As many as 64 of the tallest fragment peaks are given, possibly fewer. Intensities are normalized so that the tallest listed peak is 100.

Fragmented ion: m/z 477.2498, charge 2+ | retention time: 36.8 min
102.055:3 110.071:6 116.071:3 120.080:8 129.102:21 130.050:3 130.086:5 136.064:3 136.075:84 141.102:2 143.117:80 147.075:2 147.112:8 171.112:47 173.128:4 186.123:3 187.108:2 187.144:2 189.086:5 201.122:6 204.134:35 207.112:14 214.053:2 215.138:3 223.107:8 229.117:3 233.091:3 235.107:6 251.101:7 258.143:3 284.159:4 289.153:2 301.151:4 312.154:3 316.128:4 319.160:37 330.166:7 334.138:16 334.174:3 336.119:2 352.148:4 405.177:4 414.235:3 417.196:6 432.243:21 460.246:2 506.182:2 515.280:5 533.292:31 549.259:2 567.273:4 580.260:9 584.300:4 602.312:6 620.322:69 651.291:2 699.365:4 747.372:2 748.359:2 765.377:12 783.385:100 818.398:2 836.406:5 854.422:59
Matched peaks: y7+ (783.385), imm. Y (136.075), a2+ (143.117), y6+ (620.322), y8+ (854.422), b2+ (171.112), y3+ (319.160), y2+ (204.134), y5+ (533.292), y1-H2O+ (129.102), y4+ (432.243), int(YST-H2O) (334.138), int(AY-CO) (207.112), y7-H2O+ (765.377), int(YS-CO) (223.107), y1+ (147.112), int(TLD) (330.166), int(YS) (251.101), int(LD-CO) (201.122), int(STLD) (417.196), y6-H2O+ (602.312), int(AY) (235.107), y8-H2O+ (836.406), y5-H2O+ (515.280), int(ST) (189.086), y1-NH3+ (130.086), y3-H2O+ (301.151), int(YST) (352.148), y4-H2O+ (414.235), b3+ (334.174), int(TL) (215.138), int(TLD-H2O) (312.154), int(YS-H2O) (233.091), int(LD) (229.117), y2-H2O+ (186.123), y5-H2O++ (258.143), y2-NH3+ (187.108), int(TL-CO) (187.144)
Best candidate: VAYSTLDGK (prob. 0.99)
Mods: none
Precursor mass error: -1.6 ppm
Matched intensity: 89%
From protein: Extracellular solute-binding protein (GXM18_25160, A0ABX6JE70)
Precursor neutral mass: 952.485 Da

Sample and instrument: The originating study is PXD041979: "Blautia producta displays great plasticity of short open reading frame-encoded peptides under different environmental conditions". Biological source: Blautia producta ATCC 27340 = DSM 2950. Recorded for this sample: strain: DSM 2950; genome: CP039126; material: cells; time: exponential phase; medium: YCFA; extract: low-molecular-weight fraction, basic depletion (ACN/TEAB). The protease here was trypsin. How were the ions fragmented? By HCD.